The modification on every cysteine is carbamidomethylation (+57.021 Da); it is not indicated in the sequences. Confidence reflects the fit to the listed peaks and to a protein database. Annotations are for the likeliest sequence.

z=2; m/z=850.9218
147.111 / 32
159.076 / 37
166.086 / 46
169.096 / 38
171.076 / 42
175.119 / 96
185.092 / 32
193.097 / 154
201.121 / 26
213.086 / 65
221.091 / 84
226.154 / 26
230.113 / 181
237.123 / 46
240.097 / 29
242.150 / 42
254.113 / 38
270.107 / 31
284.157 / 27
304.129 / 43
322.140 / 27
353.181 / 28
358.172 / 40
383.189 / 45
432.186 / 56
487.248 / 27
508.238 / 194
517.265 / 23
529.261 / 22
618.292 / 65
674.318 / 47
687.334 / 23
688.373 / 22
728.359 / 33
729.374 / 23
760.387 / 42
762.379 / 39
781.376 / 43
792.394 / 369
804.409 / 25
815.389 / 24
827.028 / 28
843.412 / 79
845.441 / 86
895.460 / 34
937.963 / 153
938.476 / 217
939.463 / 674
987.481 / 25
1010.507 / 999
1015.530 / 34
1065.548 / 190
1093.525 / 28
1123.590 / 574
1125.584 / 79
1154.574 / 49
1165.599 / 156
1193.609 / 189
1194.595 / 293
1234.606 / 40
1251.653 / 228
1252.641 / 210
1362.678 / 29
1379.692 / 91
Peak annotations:
* 166.086 = y_1 +F
* 237.123 = y_2 +A
* 508.238 = y_5 +PSS
* 792.394 = y_7 +RQ
* 939.463 = y_8 +F
* 1010.507 = y_9 +A
* 1123.590 = y_10 +L
* 1251.653 = y_11 +Q
* 1379.692 = y_12 +Q
* 221.091 = b_2 +GY
* 322.140 = b_3 +T
* 762.379 = b_7
* 1065.548 = b_9 +FR
* 1193.609 = b_10 +Q
* 618.292 = y_6-H2O
* 1234.606 = y_11-NH3
* 1362.678 = y_12-NH3
* 304.129 = b_3-H2O
* 432.186 = b_4-H2O
* 674.318 = b_6-NH3
* 193.097 = a_2
* 159.076 = internal SA
* 185.092 = internal PS
* 230.113 = internal TQ
* 242.150 = internal QL
* 358.172 = internal TQQ
First choice: GYTQQLAFRQPSSAF
How sure: very strong, 99%
Modifications: none; Chemical formula: C77H113N21O23; Calculated mass: 1699.8318 Da; Intensity explained: 66%; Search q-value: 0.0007; From protein: Complement C3 (C3, P01024); Taxon: Homo sapiens; Cleavage: one end was not made by the enzyme; Residues the ladder does not order: G1-Y2, P11-S13

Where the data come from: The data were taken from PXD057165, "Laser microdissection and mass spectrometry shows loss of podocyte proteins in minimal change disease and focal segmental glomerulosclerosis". The specimen is from Homo sapiens. The protein sample was treated with trypsin for digestion. What were the spectra measured on? Q Exactive.